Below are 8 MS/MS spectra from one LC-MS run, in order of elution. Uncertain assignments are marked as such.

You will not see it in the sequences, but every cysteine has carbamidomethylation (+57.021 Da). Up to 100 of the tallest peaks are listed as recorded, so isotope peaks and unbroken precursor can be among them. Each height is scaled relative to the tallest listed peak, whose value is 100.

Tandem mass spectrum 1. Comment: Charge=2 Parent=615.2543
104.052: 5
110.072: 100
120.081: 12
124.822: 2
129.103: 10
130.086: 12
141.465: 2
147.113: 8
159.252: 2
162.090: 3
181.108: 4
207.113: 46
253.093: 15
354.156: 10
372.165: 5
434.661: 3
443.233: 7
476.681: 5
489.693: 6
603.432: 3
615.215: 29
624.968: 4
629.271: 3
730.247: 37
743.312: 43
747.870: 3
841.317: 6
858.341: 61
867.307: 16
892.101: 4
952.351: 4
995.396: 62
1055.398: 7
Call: SFHDSANNGMK + a sodium ion in place of a proton (+21.982 Da) (site open) [40%]
Interpreted peaks:
110.072	imm(H)
995.396	y(9)
858.341	y(8)
207.113	a(2)
120.081	imm(F)
130.086	y(1)-NH3
129.103	y(1)-H2O
354.156	b(3)-H2O
147.113	y(1)
489.693	y(9)-NH3++
841.317	y(8)-NH3
104.052	imm(M)
476.681	b(9)++
372.165	b(3)
952.351	b(9)

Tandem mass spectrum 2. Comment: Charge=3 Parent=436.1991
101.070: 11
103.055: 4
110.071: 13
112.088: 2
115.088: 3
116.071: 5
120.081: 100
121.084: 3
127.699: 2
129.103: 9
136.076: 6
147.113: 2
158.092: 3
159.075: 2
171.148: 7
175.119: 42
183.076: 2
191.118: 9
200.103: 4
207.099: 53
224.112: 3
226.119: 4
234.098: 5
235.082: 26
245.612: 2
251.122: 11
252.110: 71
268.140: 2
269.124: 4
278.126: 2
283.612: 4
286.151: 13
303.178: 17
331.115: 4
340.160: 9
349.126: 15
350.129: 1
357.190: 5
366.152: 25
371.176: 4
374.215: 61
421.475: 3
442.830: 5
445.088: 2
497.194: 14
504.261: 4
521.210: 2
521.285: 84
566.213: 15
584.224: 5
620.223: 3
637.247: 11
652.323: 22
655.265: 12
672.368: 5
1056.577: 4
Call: NHNMSAMFAQR [99%]
PTMs: none
Molecular formula: C53H83N19O16S2
Monoisotopic mass: 1305.5707 Da
Matched intensity: 78%
Backbone bonds with an ion: 9 of 10
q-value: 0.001
Interpreted peaks:
120.081	imm(F)
521.285	y(4)
252.110	b(2)
374.215	y(3)
175.119	y(1)
235.082	b(2)-NH3
366.152	b(3)
652.323	y(5)
303.178	y(2)
349.126	b(3)-NH3
566.213	b(5)-H2O
497.194	b(4)
110.071	imm(H)
286.151	y(2)-NH3
655.265	b(6)
637.247	b(6)-H2O
101.070	imm(Q)
584.224	b(5)
234.098	b(2)-H2O
357.190	y(3)-NH3
200.103	int AQ
504.261	y(4)-NH3
283.612	b(5)-H2O++
158.092	y(1)-NH3
121.084	imm(F) iso1
224.112	a(2)
112.088	imm(R-NH3)
159.075	int SA
350.129	b(3)-NH3 iso1

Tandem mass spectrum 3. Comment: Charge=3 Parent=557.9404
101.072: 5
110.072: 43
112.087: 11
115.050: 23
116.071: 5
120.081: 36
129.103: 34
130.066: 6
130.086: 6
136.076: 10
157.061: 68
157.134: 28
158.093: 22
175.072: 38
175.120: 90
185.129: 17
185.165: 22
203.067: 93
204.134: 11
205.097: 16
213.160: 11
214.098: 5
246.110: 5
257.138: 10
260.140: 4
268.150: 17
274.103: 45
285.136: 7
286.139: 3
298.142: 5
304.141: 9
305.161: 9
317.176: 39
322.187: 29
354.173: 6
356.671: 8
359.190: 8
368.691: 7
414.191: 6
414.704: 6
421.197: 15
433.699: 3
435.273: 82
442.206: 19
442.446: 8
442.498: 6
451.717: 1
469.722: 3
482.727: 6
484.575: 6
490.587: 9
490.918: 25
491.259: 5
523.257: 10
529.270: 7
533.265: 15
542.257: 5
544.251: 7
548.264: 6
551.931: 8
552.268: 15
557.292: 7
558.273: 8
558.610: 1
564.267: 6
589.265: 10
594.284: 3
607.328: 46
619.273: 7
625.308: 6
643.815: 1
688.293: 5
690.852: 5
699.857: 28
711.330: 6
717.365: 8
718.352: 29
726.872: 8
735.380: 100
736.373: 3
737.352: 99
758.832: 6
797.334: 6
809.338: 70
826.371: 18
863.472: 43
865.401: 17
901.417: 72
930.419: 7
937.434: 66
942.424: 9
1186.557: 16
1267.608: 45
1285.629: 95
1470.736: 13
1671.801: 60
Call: SDAIVVADKQGDLFR and a calcium ion in place of two protons (+37.947 Da), position not fixed by the fragments [90%]
Interpreted peaks:
735.380	y(6)
1285.629	y(11)
203.067	b(2)
175.120	y(1)
435.273	y(3)
809.338	b(8)
937.434	b(9)
1671.801	precursor
607.328	y(5)
274.103	b(3)
1267.608	y(11)-H2O
863.472	y(7)
175.072	a(2)
120.081	imm(F)
322.187	y(2)
718.352	y(6)-NH3
699.857	y(12)++
157.134	int AI-CO
158.093	y(1)-NH3
185.165	int IV-CO
185.129	int AI
1186.557	y(10)
552.268	precursor-NH3+++
213.160	int IV
112.087	imm(R-NH3)
305.161	y(2)-NH3
490.587	y(13)+++
717.365	y(6)-H2O
359.190	y(6)-H2O++
551.931	precursor-H2O+++
544.251	y(9)++
619.273	b(12)++
690.852	y(12)-H2O++
101.072	imm(Q)
246.110	a(3)
286.139	int GDL

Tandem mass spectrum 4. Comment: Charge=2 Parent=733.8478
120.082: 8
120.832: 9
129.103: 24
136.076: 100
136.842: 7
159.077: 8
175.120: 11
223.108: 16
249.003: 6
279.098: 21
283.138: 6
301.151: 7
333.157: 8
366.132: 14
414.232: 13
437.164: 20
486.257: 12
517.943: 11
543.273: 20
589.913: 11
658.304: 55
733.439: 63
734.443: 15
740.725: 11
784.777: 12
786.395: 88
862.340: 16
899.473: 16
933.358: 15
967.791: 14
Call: ASYDMIKDELN[Ammonia-loss]GK [75%]
Interpreted peaks:
136.076	imm(Y)
786.395	y(7)
658.304	y(6)
129.103	y(1)-H2O
279.098	int YD
437.164	b(4)
543.273	y(5)
899.473	y(8)
414.232	y(4)
159.077	b(2)
301.151	y(3)
283.138	y(3)-H2O

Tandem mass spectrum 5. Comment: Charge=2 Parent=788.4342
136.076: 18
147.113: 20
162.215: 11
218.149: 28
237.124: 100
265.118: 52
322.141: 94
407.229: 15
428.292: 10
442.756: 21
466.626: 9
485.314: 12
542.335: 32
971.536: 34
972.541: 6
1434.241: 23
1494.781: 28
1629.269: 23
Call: TYGLVAGCVIGGPIAK [99%]
PTMs: only the fixed ones
Molecular formula: C71H118N18O20S
Monoisotopic mass: 1574.8490 Da
Matched intensity: 76%
Backbone bonds with an ion: 8 of 15
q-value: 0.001
Interpreted peaks:
237.124	a(2)
322.141	b(3)
265.118	b(2)
971.536	y(10)
542.335	y(6)
218.149	y(2)
147.113	y(1)
136.076	imm(Y)
485.314	y(5)
428.292	y(4)
972.541	y(10) iso1

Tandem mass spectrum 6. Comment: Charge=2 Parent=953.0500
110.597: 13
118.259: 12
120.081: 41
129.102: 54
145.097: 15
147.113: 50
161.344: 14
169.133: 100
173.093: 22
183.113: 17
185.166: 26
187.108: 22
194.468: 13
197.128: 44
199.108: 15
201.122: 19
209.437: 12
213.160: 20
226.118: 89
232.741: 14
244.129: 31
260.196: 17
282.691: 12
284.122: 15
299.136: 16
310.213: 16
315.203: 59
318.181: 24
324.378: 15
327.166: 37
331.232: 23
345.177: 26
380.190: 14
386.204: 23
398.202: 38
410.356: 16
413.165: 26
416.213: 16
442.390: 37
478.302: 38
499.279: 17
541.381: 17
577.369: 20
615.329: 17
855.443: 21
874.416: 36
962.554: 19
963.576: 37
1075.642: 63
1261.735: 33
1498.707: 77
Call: VSGVTAQSVIGTNIVFAIK picked at isotope +1 [98%]
PTMs: none
Molecular formula: C86H146N22O26
Monoisotopic mass: 1903.0779 Da
Matched intensity: 39%
Backbone bonds with an ion: 10 of 18
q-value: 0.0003
Interpreted peaks:
226.118	b(3)-H2O
1075.642	y(10)
129.102	y(1)-H2O
147.113	y(1)
120.081	imm(F)
478.302	y(4)
1261.735	y(12)
244.129	b(3)
345.177	int SGVT
318.181	int VFA
331.232	y(3)
386.204	int AQSV
187.108	b(2)
577.369	y(5)
962.554	y(9)
260.196	y(2)

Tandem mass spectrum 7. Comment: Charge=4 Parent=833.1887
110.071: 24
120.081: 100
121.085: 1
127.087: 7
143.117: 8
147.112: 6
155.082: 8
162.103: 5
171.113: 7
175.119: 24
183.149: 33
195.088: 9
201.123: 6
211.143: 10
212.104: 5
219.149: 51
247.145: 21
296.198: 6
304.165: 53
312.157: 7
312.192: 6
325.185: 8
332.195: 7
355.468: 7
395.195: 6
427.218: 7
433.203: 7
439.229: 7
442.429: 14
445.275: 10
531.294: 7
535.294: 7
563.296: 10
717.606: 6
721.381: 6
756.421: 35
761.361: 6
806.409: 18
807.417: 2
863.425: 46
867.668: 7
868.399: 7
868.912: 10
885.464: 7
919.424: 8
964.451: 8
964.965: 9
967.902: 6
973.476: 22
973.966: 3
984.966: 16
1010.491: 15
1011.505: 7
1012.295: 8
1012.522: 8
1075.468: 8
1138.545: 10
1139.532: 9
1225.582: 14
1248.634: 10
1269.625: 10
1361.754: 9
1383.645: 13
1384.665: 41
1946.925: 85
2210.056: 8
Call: IFGLNPGIGLAAGSIPLTGGHGTSGAFGPYLEER picked at isotope +3 [90%]
PTMs: none
Molecular formula: C151H232N40O45
Monoisotopic mass: 3325.7095 Da
Matched intensity: 41%
Backbone bonds with an ion: 11 of 33
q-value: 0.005
Interpreted peaks:
120.081	imm(F)
304.165	y(2)
863.425	y(7)
175.119	y(1)
110.071	imm(H)
973.476	y(19)++
806.409	y(6)
1010.491	y(8)
1225.582	y(11)
1383.645	y(13)
1138.545	y(10)
563.296	int PLTGGH
964.965	y(19)-NH3++
964.451	y(19)-H2O++
325.185	int LNP
868.399	y(17)++
433.203	y(3)
395.195	y(6)-NH3++
312.192	int PLT
807.417	y(6) iso1
121.085	imm(F) iso1

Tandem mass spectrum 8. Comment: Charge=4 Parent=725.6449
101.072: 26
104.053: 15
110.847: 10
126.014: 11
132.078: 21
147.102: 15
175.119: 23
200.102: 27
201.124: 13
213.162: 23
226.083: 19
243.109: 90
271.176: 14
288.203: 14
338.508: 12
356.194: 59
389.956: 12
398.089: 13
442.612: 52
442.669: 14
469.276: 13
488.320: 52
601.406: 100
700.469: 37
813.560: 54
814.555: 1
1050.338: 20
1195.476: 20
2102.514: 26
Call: NQILNQSGTAMLAQANSNTQLVLSLLR picked at isotope +1 [90%]
PTMs: none
Molecular formula: C122H212N38O41S
Monoisotopic mass: 2897.5393 Da
Matched intensity: 72%
Backbone bonds with an ion: 9 of 26
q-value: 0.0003
Interpreted peaks:
601.406	y(5)
243.109	b(2)
356.194	b(3)
813.560	y(7)
488.320	y(4)
700.469	y(6)
200.102	int AQ
101.072	imm(Q)
175.119	y(1)
213.162	int LV
226.083	b(2)-NH3
104.053	imm(M)
271.176	y(2)-NH3
288.203	y(2)
469.276	b(4)
201.124	int LS

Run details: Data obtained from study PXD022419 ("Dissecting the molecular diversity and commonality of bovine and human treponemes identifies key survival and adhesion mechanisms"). Conditions of this sample: material: cell pellet. Digestion of the proteins employed trypsin. Instrument = Q Exactive.